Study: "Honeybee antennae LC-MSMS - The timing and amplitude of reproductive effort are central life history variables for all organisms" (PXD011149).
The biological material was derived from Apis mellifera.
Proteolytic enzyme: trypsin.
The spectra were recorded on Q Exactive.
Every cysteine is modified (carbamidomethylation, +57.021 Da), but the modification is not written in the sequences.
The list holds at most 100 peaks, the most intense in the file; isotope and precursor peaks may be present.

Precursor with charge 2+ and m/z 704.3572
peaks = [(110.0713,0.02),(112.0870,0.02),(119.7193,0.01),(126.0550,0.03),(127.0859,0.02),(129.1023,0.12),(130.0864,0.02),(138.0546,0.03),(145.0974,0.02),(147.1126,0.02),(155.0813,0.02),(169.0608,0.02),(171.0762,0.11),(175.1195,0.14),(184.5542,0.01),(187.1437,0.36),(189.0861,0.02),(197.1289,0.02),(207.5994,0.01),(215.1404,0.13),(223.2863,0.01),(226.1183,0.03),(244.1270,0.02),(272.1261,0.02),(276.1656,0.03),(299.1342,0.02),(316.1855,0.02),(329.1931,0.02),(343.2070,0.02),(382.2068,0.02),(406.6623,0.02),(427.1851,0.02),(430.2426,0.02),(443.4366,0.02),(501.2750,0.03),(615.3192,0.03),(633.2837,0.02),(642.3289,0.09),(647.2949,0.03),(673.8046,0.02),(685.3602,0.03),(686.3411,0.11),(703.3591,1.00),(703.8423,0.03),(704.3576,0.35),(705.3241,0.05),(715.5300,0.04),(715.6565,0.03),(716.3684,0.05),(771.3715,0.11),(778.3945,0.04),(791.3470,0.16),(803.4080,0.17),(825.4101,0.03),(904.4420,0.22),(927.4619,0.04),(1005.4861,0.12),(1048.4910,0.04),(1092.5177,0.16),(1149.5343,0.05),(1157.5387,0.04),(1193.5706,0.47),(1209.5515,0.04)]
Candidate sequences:
  TITSTTSTNASPAR 99%
Chemical formula: C56H98N18O24
Theoretical neutral mass: 1406.7001 Da
Intensity explained: 50%
Bond coverage: 11 of 13
Measured neutral mass: 1406.700 Da
Order not fixed by the main ion series: T1-I2, P12-A13
Peak labels:
175.1195: y1
343.2070: y3
430.2426: y4
501.2750: y5
615.3192: y6
716.3684: y7
803.4080: y8
904.4420: y9
1005.4861: y10
1092.5177: y11
1193.5706: y12
215.1404: b2
316.1855: b3
197.1289: b2-H2O
1048.4910: b11-NH3
187.1437: a2
704.3576: prec++
171.0762: int TS-H2O
189.0861: int TS
112.0870: R-NH3 immonium